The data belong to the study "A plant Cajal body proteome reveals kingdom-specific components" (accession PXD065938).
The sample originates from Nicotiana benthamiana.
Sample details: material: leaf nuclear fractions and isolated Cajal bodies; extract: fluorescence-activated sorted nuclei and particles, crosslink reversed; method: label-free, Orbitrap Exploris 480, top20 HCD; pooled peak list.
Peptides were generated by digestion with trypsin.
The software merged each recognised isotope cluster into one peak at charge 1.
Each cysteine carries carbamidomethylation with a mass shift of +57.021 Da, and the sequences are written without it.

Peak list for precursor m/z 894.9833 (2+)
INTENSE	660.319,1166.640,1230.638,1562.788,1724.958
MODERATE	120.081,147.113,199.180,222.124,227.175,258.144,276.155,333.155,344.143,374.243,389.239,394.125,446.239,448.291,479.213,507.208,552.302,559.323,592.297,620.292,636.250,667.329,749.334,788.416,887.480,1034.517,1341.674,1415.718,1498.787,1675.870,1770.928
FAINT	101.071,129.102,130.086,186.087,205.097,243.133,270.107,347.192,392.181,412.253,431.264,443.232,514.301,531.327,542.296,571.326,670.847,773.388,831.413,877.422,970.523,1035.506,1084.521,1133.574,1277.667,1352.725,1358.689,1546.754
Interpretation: LLFGQPVM[Oxidation]VKPSEAEK (almost certain, 99%)
Modifications: oxidation on M8; Calculated monoisotopic mass: 1787.9492 Da; Backbone bonds with an ion: 12 of 15; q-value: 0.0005; Neutral mass: 1787.952 Da; Residues the ladder does not order: P6-V7, P11-E13
Fragment ions: Imm-Q at 101.07, Imm-F at 120.08, y1-H2O at 129.10, y1-NH3 at 130.09, y1 at 147.11, int. GQ at 186.09, a2 at 199.18, int. FG at 205.10, b2 at 227.18, y2-H2O at 258.14, y2 at 276.16, int. FGQ at 333.16, y3 at 347.19, b3 at 374.24, int. VKPS at 412.25, b4 at 431.26, int. PVM[Oxidation]V at 443.23, int. LFGQ at 446.24, a5 at 531.33, b5-NH3 at 542.30, b5 at 559.32, int. PVM[Oxidation]VK at 571.33, y6 at 660.32, y12-H2O++ at 670.85, y14-NH3++ at 773.39, y7 at 788.42, y8 at 887.48, y9-CH4SO at 970.52, y9 at 1034.52, y11-CH4SO at 1166.64, y11 at 1230.64, y12-NH3 at 1341.67, y12 at 1358.69, y13 at 1415.72, y14-CH4SO at 1498.79, y14 at 1562.79, y15 at 1675.87